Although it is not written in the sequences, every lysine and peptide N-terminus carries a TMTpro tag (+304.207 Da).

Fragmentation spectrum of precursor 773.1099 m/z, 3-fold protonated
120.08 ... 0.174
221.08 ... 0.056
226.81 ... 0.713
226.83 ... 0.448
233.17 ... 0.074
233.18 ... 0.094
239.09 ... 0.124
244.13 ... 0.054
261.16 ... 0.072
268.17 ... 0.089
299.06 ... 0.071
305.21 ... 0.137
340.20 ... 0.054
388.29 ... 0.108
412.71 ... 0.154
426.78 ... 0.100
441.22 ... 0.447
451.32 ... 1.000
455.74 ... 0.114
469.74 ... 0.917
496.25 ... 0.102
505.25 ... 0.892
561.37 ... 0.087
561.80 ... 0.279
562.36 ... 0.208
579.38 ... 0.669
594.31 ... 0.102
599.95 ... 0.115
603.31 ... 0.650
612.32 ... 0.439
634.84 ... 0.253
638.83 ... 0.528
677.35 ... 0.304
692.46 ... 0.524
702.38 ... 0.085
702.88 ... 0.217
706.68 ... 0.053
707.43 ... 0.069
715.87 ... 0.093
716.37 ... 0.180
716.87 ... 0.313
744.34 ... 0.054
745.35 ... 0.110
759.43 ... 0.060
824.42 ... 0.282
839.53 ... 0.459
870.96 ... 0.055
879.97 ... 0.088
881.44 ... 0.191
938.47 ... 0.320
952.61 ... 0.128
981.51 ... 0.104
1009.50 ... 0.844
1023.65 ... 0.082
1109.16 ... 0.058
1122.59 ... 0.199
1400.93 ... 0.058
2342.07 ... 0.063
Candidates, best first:
1. NSGGGFGGAITAALFLQK	0.99
Mods: only the fixed ones; Elemental formula: C93[13C]14H171N23[15N]4O29; Monoisotopic mass: 2316.3087 Da; Cleavages seen: 12 of 17; Residues whose order the peaks leave open: N1-G5, T11-A12
What each peak is:
120.08 ... 0.174 = imm(F)
221.08 ... 0.056 = n/a
226.81 ... 0.713 = n/a
226.83 ... 0.448 = n/a
233.17 ... 0.074 = int(LF-CO)
233.18 ... 0.094 = n/a
239.09 ... 0.124 = n/a
244.13 ... 0.054 = int(TAA)
261.16 ... 0.072 = int(LF)
268.17 ... 0.089 = n/a
299.06 ... 0.071 = n/a
305.21 ... 0.137 = cleaved tag
340.20 ... 0.054 = n/a
388.29 ... 0.108 = n/a
412.71 ... 0.154 = n/a
426.78 ... 0.100 = n/a
441.22 ... 0.447 = n/a
451.32 ... 1.000 = y_1
455.74 ... 0.114 = n/a
469.74 ... 0.917 = n/a
496.25 ... 0.102 = n/a
505.25 ... 0.892 = n/a
561.37 ... 0.087 = y_2-H2O
561.80 ... 0.279 = n/a
562.36 ... 0.208 = y_2-NH3
579.38 ... 0.669 = y_2
594.31 ... 0.102 = n/a
599.95 ... 0.115 = n/a
603.31 ... 0.650 = n/a
612.32 ... 0.439 = n/a
634.84 ... 0.253 = n/a
638.83 ... 0.528 = n/a
677.35 ... 0.304 = b_5
692.46 ... 0.524 = y_3
702.38 ... 0.085 = n/a
702.88 ... 0.217 = n/a
706.68 ... 0.053 = n/a
707.43 ... 0.069 = n/a
715.87 ... 0.093 = n/a
716.37 ... 0.180 = n/a
716.87 ... 0.313 = n/a
744.34 ... 0.054 = n/a
745.35 ... 0.110 = n/a
759.43 ... 0.060 = n/a
824.42 ... 0.282 = b_6
839.53 ... 0.459 = y_4
870.96 ... 0.055 = n/a
879.97 ... 0.088 = n/a
881.44 ... 0.191 = b_7
938.47 ... 0.320 = b_8
952.61 ... 0.128 = y_5
981.51 ... 0.104 = a_9
1009.50 ... 0.844 = b_9
1023.65 ... 0.082 = y_6
1109.16 ... 0.058 = n/a
1122.59 ... 0.199 = b_10
1400.93 ... 0.058 = n/a
2342.07 ... 0.063 = n/a

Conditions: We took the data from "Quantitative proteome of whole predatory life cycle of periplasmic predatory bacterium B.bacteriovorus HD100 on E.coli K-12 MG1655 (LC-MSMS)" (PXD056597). Derived from Bdellovibrio bacteriovorus HD100. Digestion was done with trypsin. The instrument in this experiment was Orbitrap Fusion Lumos.